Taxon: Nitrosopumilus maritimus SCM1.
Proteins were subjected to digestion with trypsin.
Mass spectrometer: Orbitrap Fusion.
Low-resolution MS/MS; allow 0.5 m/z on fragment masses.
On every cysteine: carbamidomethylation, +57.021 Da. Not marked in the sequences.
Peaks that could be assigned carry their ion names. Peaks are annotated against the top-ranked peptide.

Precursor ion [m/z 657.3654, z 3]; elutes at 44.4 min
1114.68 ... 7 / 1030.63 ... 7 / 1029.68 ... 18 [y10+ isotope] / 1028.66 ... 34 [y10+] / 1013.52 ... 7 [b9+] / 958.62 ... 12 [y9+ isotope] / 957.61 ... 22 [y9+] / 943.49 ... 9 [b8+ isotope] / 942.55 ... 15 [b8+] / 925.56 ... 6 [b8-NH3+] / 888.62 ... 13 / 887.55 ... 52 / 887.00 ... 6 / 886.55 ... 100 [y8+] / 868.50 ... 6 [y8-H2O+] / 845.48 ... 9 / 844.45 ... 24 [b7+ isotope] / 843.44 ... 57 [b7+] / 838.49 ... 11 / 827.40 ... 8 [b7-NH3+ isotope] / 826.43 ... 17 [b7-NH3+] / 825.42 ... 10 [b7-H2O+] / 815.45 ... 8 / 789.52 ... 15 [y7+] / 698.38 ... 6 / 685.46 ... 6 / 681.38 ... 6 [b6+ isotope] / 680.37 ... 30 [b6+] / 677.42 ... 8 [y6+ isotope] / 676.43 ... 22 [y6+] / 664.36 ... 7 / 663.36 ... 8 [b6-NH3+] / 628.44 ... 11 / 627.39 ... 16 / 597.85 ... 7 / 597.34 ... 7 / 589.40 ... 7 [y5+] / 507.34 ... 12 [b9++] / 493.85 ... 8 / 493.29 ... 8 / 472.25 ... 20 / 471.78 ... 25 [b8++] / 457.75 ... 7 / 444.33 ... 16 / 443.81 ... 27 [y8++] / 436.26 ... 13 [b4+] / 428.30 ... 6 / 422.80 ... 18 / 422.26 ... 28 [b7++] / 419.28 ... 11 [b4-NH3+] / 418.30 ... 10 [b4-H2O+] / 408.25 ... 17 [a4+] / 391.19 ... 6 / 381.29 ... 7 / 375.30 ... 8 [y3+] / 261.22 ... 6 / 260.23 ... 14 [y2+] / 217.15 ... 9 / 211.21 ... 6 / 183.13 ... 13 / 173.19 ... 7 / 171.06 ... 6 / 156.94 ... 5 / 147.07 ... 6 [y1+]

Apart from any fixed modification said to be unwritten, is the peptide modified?
No, none to report.

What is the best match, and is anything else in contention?
1) QHGIPFYVAAPLSTIDLK 99%

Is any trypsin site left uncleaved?
Zero missed sites.

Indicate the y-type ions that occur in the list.
y1, y2, y3, y5, y6, y7, y8, y9 and y10.

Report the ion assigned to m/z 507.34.
Assignment for m/z 507.34: b9++, i.e. the first 9 residues (QHGIPFYVA), charge 2+.

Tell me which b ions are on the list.
b4, b6, b7, b8 and b9.